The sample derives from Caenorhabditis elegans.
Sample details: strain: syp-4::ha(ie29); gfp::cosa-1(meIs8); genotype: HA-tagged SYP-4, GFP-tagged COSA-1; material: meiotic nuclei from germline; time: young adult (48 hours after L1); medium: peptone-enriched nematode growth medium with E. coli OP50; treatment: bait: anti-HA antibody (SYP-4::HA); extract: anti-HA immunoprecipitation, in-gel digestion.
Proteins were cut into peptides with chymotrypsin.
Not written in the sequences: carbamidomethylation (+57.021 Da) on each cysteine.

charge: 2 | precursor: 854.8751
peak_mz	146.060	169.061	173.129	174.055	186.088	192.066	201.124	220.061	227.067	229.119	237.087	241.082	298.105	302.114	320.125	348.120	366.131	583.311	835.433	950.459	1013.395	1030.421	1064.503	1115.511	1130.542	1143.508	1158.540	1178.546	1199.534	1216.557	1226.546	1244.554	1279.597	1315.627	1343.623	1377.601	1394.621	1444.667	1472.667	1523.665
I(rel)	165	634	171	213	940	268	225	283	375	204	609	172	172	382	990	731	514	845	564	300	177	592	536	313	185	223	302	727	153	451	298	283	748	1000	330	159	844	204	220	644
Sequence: GQEDTNNDRITVEW[Dioxidation], probability 90%
Chemical formula: C69H105N21O30
Monoisotopic mass: 1707.7336 Da
Mass error: +1.2 ppm
Share of listed intensity explained: 75%
Stretches of unproven order: G1-Q2
Fragment annotation:
237.087  y1
366.131  y2
835.433  y6
950.459  y7
1064.503  y8
1178.546  y9
1279.597  y10
1394.621  y11
1523.665  y12
186.088  b2
1030.421  b9
1143.508  b10
1244.554  b11
1343.623  b12
1472.667  b13
348.120  y2-H2O
1377.601  y11-NH3
169.061  b2-NH3
298.105  b3-NH3
1013.395  b9-NH3
1226.546  b11-H2O
1115.511  a10
1216.557  a11
1315.627  a12
1444.667  a13
173.129  internal TV-CO
201.124  internal TV
229.119  internal VE